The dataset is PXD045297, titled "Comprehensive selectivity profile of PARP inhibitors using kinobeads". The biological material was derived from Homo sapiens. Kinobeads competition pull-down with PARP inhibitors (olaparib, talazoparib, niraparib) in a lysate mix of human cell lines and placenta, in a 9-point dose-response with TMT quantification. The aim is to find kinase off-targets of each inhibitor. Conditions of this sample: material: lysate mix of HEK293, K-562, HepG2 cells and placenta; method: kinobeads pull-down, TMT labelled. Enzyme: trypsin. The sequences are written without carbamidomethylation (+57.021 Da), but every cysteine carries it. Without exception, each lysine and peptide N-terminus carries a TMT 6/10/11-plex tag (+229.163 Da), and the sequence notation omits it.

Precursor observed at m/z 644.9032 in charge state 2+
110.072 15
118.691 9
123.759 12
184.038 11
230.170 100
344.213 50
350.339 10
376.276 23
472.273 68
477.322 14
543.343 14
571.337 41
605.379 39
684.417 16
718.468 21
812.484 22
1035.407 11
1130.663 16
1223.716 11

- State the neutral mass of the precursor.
  1287.792 Da, where the mass equals 2 times (m/z − 1.00728).

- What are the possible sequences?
  NQVLQTK
Confidence: very strong

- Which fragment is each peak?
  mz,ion
376.28,y1
477.32,y2
605.38,y3
718.47,y4
344.21,b1
472.27,b2
571.34,b3
684.42,b4
812.48,b5
543.34,a3
230.17,cleaved tag

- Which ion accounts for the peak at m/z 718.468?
  The identity of the m/z 718.468 peak is y4: the last 4 residues (LQTK), charge 1+.

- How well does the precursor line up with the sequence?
  Theory gives m/z 644.9031; the error is then +0.2 ppm.